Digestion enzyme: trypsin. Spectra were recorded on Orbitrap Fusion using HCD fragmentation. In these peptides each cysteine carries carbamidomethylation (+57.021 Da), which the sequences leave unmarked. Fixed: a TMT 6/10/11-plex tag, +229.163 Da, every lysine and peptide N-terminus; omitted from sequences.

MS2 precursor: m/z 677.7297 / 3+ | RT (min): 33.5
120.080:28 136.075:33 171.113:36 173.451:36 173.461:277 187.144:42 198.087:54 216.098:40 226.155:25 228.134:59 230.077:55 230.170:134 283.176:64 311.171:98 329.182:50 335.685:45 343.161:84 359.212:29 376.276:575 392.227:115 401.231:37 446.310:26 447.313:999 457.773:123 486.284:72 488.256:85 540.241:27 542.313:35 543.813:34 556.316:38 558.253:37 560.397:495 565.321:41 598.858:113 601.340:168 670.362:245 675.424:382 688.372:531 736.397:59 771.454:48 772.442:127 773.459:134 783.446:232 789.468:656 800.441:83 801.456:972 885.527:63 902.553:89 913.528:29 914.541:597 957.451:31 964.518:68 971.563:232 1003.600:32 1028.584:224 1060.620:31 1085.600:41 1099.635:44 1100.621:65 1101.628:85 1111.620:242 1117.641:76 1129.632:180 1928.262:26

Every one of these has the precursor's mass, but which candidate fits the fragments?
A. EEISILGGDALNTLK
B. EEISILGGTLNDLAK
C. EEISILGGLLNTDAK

B

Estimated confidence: 0.99
Interpreted peaks: y2 at 447.313, b5 at 801.456, y5 at 789.468, b6 at 914.541, y1 at 376.276, b4 at 688.372, y3 at 560.397, y4 at 675.424, b4-H2O at 670.362, b9-H2O at 1111.620, b5-H2O at 783.446, b7 at 971.563, b8 at 1028.584, b9 at 1129.632, b3 at 601.340, a5 at 773.459, cleaved tag at 230.170, y5-NH3 at 772.442, internal TLN-H2O at 311.171, y6 at 902.553, y9-NH3 M+1 at 1101.628, b2 at 488.256, internal LND at 343.161, y9 at 1117.641, y9-NH3 at 1100.621, y6-NH3 at 885.527, internal LN at 228.134, internal ND at 230.077, internal GGT-H2O at 198.087, internal TLN at 329.182, y5-H2O at 771.454, y9-H2O at 1099.635, internal GGT at 216.098, internal LG at 171.113, y7 at 1003.600, y8 at 1060.620, b1 at 359.212